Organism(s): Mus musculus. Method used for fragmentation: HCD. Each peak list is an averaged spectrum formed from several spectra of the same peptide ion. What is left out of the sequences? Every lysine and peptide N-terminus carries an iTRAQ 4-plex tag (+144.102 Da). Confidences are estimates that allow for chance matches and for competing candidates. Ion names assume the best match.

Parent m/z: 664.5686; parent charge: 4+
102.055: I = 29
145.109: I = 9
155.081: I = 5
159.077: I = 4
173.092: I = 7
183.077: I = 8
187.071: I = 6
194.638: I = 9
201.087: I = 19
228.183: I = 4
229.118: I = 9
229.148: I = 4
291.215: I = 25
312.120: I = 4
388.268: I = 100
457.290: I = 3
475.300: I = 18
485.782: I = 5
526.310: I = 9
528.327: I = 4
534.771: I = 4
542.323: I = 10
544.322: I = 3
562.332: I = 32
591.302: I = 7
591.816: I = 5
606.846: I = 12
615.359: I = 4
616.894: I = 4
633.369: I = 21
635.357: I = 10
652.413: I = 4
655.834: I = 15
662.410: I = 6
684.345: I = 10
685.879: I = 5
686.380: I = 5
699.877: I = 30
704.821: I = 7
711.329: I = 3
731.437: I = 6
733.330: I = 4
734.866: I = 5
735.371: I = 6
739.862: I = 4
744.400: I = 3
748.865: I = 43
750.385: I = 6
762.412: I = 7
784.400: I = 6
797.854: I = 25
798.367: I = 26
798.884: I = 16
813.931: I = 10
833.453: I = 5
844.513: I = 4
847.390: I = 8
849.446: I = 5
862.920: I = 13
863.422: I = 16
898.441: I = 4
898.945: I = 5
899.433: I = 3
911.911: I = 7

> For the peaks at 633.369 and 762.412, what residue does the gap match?
The match is glutamate (E): gap 129.043, residue mass 129.043.

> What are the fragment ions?
* 291.215 = y1+ +K
* 388.268 = y2+ +P
* 194.638 = y2++
* 475.300 = y3+ +S
* 562.332 = y4+ +S
* 633.369 = y5+ +A
* 762.412 = y6+ +E
* 833.453 = y7+ +A
* 662.410 = b4+
* 704.821 = b10++
* 733.330 = b11++ +G
* 797.854 = b12++ +E
* 847.390 = b13++ +V
* 911.911 = b14++ +E
* 457.290 = y3-H2O+
* 229.148 = y3-H2O++
* 544.322 = y4-H2O+
* 615.359 = y5-H2O+
* 744.400 = y6-H2O+
* 844.513 = b6-H3PO4+
* 534.771 = b8-H3PO4++
* 655.834 = b10-H3PO4++
* 684.345 = b11-H3PO4++
* 748.865 = b12-H3PO4++
* 862.920 = b14-H3PO4++
* 898.441 = b15-H3PO4++
* 159.077 = int. AS
* 173.092 = int. EA-CO
* 183.077 = int. EA-H2O
* 187.071 = int. EG
* 201.087 = int. EA
* 229.118 = int. EV
* 102.055 = Imm-E
* 145.109 = tag ion
* 798.367 = b12++ iso1
* 863.422 = b14-H3PO4++ iso1
* 898.945 = b15-H3PO4++ iso1
* 899.433 = b15-H3PO4++ iso2

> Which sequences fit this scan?
SSKAS[Phospho]LGS[Phospho]LEGEVEAEASSPK
Conf.: 0.85
Also possible: S[Phospho]SKASLGS[Phospho]LEGEVEAEASSPK (prob. 0.10); SS[Phospho]KASLGS[Phospho]LEGEVEAEASSPK (prob. 0.05)
The fragments leave the site open.